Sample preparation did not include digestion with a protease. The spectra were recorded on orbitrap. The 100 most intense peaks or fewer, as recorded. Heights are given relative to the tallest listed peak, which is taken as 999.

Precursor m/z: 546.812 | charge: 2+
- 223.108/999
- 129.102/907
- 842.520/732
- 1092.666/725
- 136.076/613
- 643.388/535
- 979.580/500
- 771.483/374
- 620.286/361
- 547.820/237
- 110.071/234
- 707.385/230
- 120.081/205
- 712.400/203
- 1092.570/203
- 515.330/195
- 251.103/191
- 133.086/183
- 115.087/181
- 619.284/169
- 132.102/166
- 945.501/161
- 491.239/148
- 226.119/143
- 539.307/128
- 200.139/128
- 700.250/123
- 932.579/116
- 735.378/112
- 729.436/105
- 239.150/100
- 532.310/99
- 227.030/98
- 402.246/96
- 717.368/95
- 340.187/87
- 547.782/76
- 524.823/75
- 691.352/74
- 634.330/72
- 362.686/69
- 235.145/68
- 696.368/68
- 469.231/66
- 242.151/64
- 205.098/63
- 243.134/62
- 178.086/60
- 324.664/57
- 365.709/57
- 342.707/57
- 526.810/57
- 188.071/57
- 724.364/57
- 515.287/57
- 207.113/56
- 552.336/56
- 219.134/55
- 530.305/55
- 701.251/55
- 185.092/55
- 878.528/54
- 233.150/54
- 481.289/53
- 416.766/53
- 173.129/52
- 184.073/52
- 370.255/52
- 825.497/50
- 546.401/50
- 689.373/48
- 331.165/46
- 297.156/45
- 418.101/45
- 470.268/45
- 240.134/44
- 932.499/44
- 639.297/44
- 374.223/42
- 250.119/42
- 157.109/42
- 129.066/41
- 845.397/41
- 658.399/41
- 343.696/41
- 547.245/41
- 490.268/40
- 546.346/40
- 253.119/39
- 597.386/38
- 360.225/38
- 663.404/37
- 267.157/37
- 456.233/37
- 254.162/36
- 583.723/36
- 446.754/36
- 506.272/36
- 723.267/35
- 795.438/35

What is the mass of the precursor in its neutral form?
Neutral mass: 1091.609 Da; formula: (m/z − 1.00728) × 2.

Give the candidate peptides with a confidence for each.
1. SYAKQLRNL 99%

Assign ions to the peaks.
132.10 y1, 136.08 imm(Y), 223.11 a2, 251.10 b2, 402.25 y3, 515.33 y4, 643.39 y5, 771.48 y6, 825.50 y7-NH3, 842.52 y7